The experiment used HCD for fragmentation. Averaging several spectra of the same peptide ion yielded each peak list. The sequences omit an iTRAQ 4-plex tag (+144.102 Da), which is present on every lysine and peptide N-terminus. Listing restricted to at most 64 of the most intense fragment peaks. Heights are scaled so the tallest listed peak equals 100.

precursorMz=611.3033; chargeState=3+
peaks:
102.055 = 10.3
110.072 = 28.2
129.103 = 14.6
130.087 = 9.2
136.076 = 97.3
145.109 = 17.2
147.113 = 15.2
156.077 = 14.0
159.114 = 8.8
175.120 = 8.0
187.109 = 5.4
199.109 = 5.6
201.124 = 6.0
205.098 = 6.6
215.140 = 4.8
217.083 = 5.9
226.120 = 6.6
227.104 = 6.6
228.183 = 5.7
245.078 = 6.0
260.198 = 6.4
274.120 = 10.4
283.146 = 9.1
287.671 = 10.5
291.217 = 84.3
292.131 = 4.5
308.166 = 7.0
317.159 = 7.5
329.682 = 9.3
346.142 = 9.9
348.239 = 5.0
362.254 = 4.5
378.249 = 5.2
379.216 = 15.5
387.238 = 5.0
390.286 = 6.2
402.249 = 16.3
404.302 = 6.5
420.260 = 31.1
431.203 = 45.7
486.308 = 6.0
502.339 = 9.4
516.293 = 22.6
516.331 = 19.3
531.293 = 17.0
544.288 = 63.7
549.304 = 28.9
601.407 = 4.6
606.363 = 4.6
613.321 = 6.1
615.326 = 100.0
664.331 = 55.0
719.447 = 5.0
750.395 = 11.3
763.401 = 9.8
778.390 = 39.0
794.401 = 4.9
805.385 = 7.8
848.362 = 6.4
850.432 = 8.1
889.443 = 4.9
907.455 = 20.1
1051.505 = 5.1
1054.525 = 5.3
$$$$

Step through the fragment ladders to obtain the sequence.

The precursor ion at m/z 611.3033 carries charge 3+, so its neutral mass is 1830.888 Da.

The y-ion series, read from the C-terminus, with a start of 19.018 (water plus a proton):
y1 291.217: +272.199 = K(+144.10)
y2 420.260: +129.043 = E
y3 549.304: +129.044 = E
y4 664.331: +115.027 = D
y5 763.401: +99.070 = V
y6 850.432: +87.031 = S
y7 907.455: +57.023 = G
y8 1054.525: +147.070 = F
Last y ion to MH+: 777.37 = a gap, left open

The b ions, taken from the N-terminus, build up from a proton (1.007):
b2 317.159: +316.152 = a gap that fits D + G, after taking off the terminal +144.10 (order open)
b3 431.203: +114.044 = N
b4 544.288: +113.085 = L/I
b5 615.326: +71.038 = A
b6 778.390: +163.064 = Y

The steps fix (316.152 Da)NLAYFGSVDEEK, where a mass stands for residues that they leave open. L = Leu or Ile.

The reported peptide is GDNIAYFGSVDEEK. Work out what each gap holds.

Gap 316.152 -> (itraq4)-GD (316.150)
The whole peptide comes to 1830.888 Da, against 1830.888 measured.

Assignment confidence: 99%
Matched peaks: 102.055: immonium E, 136.076: immonium Y, 145.109: tag ion, 159.114: internal SV-CO, 187.109: internal SV, 205.098: internal FG, 217.083: internal DE-CO, 245.078: internal DE, 274.120: internal FGS-H2O, 291.217: y1, 292.131: internal FGS, 317.159: b2, 402.249: y2-H2O, 420.260: y2, 431.203: b3, 516.293: a4, 531.293: y3-H2O, 544.288: b4, 549.304: y3, 615.326: b5, 664.331: y4, 750.395: a6, 763.401: y5, 778.390: b6, 850.432: y6, 889.443: y7-H2O, 907.455: y7, 1051.505: b9-H2O, 1054.525: y8